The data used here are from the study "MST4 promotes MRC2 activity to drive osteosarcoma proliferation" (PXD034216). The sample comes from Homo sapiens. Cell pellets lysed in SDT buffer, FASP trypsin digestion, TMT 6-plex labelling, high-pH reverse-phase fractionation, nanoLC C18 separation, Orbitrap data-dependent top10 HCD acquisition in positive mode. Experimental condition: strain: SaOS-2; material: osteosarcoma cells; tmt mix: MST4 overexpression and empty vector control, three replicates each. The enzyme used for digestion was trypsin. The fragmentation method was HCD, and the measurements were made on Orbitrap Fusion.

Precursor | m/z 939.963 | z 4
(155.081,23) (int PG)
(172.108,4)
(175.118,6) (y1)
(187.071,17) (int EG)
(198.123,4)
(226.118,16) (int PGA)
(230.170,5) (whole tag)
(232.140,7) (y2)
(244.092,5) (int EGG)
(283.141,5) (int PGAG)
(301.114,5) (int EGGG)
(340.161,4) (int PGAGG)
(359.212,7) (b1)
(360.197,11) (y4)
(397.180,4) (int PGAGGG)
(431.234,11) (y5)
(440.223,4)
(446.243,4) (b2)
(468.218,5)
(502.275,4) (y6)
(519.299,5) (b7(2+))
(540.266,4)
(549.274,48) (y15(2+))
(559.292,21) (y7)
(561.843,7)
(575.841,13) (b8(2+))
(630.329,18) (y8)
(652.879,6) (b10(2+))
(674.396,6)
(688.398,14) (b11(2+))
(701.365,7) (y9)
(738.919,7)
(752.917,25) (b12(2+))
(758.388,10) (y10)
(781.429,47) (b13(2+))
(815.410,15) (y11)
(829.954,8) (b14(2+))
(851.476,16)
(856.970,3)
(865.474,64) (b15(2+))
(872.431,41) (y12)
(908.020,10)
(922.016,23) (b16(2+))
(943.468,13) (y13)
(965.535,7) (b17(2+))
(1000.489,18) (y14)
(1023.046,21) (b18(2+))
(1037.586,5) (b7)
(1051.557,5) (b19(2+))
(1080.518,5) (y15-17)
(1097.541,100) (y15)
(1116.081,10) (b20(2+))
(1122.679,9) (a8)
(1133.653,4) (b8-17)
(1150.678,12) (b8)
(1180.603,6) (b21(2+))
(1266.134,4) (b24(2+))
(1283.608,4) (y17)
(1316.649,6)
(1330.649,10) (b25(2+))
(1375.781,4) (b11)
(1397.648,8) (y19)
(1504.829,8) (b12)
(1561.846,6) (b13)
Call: (tmt)-ESPRPLQLPGAEGPAISDGEEGGGEPGAGGGAAGAAGAGR (confident)
Theoretical neutral mass: 3755.8302 Da
Intensity explained: 91%
Backbone bonds with an ion: 32 of 39
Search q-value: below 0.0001
Precursor neutral mass: 3755.823 Da
Residues the ladder does not order: P3-Q7, P9-G10, G37-A38